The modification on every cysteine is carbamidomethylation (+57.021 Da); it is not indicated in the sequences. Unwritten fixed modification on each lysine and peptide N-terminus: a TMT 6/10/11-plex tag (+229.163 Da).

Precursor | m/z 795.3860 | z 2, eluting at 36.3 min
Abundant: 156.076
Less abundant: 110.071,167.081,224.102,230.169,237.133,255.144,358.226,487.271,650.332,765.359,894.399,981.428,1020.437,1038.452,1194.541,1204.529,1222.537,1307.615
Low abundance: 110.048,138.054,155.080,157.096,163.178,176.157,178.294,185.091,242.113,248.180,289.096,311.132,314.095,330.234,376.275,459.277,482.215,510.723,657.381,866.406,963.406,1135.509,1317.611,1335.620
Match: QEYDESGPSIVH [confident, 99%]
Modifications: only the fixed ones; Molecular formula: C66[13C]4H105N16[15N]O25; Precursor error: +0.2 ppm; Share of listed intensity explained: 89%; Peptide ends: one end was not made by the enzyme
Fragment annotation:
156.076: y1
255.144: y2
358.226: b1
487.271: b2
650.332: b3
765.359: b4
894.399: b5
981.428: b6
1038.452: b7
1135.509: b8
1222.537: b9
1335.620: b10
237.133: y2-18
1020.437: b7-18
1204.529: b9-18
1317.611: b10-18
330.234: a1
459.277: a2
866.406: a5
1194.541: a9
155.080: internal GP
157.096: internal PS-28
167.081: internal PS-18
185.091: internal PS
224.102: internal SGP-18
242.113: internal SGP
110.071: Imm-H
230.169: intact tag

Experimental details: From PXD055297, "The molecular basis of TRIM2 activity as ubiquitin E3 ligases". Species listed for the study: Homo sapiens and Mus musculus. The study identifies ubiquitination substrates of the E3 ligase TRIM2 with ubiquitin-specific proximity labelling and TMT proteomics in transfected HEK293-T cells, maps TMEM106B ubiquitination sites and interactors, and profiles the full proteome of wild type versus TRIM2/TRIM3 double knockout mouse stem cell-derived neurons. The sample: method: TMT isobaric labelling, high pH reversed-phase fractionation, nanoLC-MS/MS DDA; fraction: fraction 3. Enzymatic digestion was performed using trypsin. Spectra were acquired by HCD fragmentation.